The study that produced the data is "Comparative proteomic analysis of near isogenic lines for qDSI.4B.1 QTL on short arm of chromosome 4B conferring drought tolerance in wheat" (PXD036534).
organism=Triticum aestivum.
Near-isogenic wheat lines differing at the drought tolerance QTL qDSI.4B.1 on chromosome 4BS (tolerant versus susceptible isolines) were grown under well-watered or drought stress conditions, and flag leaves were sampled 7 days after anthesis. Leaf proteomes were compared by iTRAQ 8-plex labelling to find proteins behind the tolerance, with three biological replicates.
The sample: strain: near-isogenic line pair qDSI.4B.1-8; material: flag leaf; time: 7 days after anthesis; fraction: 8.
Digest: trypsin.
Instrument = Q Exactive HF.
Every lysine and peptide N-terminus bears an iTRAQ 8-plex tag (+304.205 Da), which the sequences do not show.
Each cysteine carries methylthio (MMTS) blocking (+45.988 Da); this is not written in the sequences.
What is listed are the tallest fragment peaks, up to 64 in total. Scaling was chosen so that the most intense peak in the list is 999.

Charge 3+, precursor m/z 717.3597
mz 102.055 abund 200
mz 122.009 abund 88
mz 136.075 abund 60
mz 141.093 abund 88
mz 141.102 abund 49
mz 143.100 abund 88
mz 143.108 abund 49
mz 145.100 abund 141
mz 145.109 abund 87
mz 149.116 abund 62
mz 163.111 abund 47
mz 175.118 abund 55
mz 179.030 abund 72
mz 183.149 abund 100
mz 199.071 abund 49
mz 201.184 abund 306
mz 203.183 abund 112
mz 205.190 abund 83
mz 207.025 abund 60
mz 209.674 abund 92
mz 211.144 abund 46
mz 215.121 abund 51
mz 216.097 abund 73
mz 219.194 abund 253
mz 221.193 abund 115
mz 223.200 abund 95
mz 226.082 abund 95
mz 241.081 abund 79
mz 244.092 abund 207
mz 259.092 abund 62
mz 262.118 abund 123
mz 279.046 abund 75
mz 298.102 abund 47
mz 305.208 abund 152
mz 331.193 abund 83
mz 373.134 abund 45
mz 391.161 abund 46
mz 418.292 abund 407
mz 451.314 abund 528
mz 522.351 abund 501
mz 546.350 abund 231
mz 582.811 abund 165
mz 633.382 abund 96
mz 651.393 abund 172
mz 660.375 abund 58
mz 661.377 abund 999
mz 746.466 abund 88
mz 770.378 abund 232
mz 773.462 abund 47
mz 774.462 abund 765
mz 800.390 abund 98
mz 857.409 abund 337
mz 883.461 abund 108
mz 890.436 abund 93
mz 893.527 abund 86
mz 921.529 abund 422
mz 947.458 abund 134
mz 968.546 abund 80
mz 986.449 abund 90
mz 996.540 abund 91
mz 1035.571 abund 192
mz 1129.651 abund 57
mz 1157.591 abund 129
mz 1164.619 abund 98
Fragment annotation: y1 (451.31), y2 (522.35), y3 (651.39), y4 (800.39), y5 (857.41), y6 (986.45), b1 (418.29), b2 (546.35), b3 (661.38), b4 (774.46), b5 (921.53), b6 (1035.57), b7 (1164.62), a3 (633.38), a4 (746.47), a5 (893.53), internal GC-CO (179.03), internal GC (207.03), internal QD-CO (216.10), internal EE-H2O (241.08), internal QD (244.09), internal EE (259.09), internal FN (262.12), internal CE (279.05), internal NEE (373.13), internal FNE (391.16), imm(E) (102.06), whole tag (305.21)
Proposed sequence: LQDLFNEEGCEAK, firm
PTMs: only the fixed ones | Monoisotopic mass: 2149.0645 Da | Precursor error: -3.4 ppm | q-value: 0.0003 | Organism: Triticum aestivum | Precursor neutral mass: 2149.057 Da | Residues whose order the peaks leave open: none